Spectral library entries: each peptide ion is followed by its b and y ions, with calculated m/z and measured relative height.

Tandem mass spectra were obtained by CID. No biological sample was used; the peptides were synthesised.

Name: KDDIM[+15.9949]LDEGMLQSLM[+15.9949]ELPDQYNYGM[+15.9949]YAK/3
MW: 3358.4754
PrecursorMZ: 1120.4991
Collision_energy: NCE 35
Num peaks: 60
472.240 2 b4
528.249 1 y4
577.253 1 y9^2
585.270 5 y5
619.276 4 b5
639.291 1 b11^2
683.293 27 y11^2
703.321 2 b12^2
732.360 3 b6
739.835 6 y12^2
746.837 3 b13^2
748.333 6 y6
803.379 5 b14^2
804.356 3 y13^2
847.387 7 b7
862.376 12 y7
876.896 6 b15^2
877.874 3 y14^2
934.416 6 y15^2
941.418 16 b16^2
976.429 9 b8
977.932 5 y16^2
997.960 41 b17^2
1025.440 11 y8
1033.451 4 b9
1041.961 2 y17^2
1046.486 5 b18^2
1098.503 8 y18^2
1104.000 10 b19^2
1153.498 5 y9
1164.023 4 y19^2
1164.491 4 b10
1168.029 4 b20^2
1192.534 6 y20^2
1249.560 6 b21^2
1257.055 2 y21^2
1268.525 4 y10
1277.575 8 b11
1306.582 3 b22^2
1314.569 3 y22^2
1365.578 100 y11
1371.111 4 y23^2
1388.114 2 b23^2
1405.634 5 b12
1416.624 5 b24^2
1444.629 3 y24^2
1478.662 11 y12
1490.142 2 b25^2
1492.666 2 b13
1501.171 2 y25^2
1558.684 2 y26^2
1571.674 2 b26^2
1605.750 3 b14
1607.192 3 b27^2
1607.705 15 y13
1616.198 1 y27^2
1752.785 2 b15
1754.740 3 y14
1881.828 2 b16
1994.912 4 b17

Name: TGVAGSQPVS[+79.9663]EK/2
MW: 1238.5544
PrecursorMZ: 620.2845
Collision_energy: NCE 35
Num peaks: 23
258.145 37 b3
276.155 6 y2
329.182 19 b4
384.170 3 y6^2
386.203 11 b5
427.686 6 y7^2
443.154 54 y3
456.197 12 y8^2
473.235 11 b6
491.716 31 y9^2
541.250 100 y10^2
542.222 20 y4
569.761 16 y11^2
601.294 63 b7
639.275 88 y5
698.347 13 b8
767.333 25 y6
797.415 30 b9
854.366 36 y7
911.387 80 y8
964.414 8 b10
982.424 75 y9
1093.456 17 b11

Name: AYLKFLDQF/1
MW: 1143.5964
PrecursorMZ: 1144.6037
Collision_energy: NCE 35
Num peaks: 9
348.192 3 b3
476.287 6 b4
623.355 27 b5
669.324 6 y5
736.439 43 b6
797.419 26 y6
851.466 100 b7
910.503 19 y7
979.525 43 b8

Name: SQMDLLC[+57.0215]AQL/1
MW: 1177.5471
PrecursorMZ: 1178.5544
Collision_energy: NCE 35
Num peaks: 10
491.228 6 y4
575.249 3 b5
604.312 4 y5
688.333 16 b6
717.396 4 y6
832.423 7 y7
848.364 17 b7
919.401 35 b8
963.464 5 y8
1047.460 100 b9

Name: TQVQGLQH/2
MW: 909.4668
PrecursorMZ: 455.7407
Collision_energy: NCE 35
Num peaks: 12
156.077 8 y1
227.624 1 y4^2
230.114 67 b2
284.135 4 y2
329.182 24 b3
341.188 2 y6^2
397.219 4 y3
405.217 3 y7^2
582.299 31 y5
627.346 3 b6
681.368 100 y6
755.405 3 b7

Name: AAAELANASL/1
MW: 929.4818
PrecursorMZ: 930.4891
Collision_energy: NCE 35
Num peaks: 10
456.245 8 b5
475.251 3 y5
527.282 20 b6
588.335 7 y6
641.325 19 b7
712.362 100 b8
717.378 6 y7
788.415 9 y8
799.394 64 b9
859.452 2 y9

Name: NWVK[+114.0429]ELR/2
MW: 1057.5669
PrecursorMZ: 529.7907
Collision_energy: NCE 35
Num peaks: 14
175.119 7 y1
288.203 21 y2
301.130 36 b2
379.730 9 y5^2
400.198 34 b3
417.246 22 y3
442.735 2 b6^2
472.769 65 y6^2
642.336 6 b4
659.383 67 y4
758.452 100 y5
771.378 7 b5
884.462 8 b6
944.531 2 y6